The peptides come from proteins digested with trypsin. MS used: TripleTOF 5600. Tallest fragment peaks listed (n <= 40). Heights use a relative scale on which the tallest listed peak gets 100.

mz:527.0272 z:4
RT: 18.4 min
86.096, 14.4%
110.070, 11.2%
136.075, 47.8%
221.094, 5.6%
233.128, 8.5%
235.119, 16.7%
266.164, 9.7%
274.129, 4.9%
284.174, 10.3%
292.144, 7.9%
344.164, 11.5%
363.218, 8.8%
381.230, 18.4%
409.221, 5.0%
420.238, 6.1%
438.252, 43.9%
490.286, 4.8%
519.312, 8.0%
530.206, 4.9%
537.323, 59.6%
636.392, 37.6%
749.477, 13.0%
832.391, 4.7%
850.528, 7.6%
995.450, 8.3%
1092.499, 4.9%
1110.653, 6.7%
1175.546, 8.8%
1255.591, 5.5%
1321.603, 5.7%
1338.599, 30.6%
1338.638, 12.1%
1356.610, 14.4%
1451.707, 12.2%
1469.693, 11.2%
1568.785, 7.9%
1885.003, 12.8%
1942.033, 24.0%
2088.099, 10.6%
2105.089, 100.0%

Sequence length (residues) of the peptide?
The peptide is 19 residues long.

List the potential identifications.
YGN[Deamidated]GHIQHSPYTIVVGPHK (95%)

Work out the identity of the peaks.
y2+ (284.174), y3+ (381.230), y4+ (438.252), y5+ (537.323), y6+ (636.392), y7+ (749.477), y8+ (850.528), y10+ (1110.653), y17+ (1885.003), y18+ (1942.033), b2+ (221.094), b5+ (530.206), b9+ (995.450), b10+ (1092.499), b12+ (1356.610), b13+ (1469.693), b14+ (1568.785), y2-H2O+ (266.164), y3-H2O+ (363.218), y4-H2O+ (420.238), b12-H2O+ (1338.599), b13-H2O+ (1451.707), precursor+ (2105.089), int PH (235.119), int GPH (292.144), Imm-L/I (86.096), Imm-H (110.070), Imm-Y (136.075)

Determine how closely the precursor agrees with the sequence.
Against the calculated m/z of 527.0195, the error is +14.5 ppm.

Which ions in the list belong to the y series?
y2, y3, y4, y5, y6, y7, y8, y10, y17 and y18.

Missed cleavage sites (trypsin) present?
None were missed.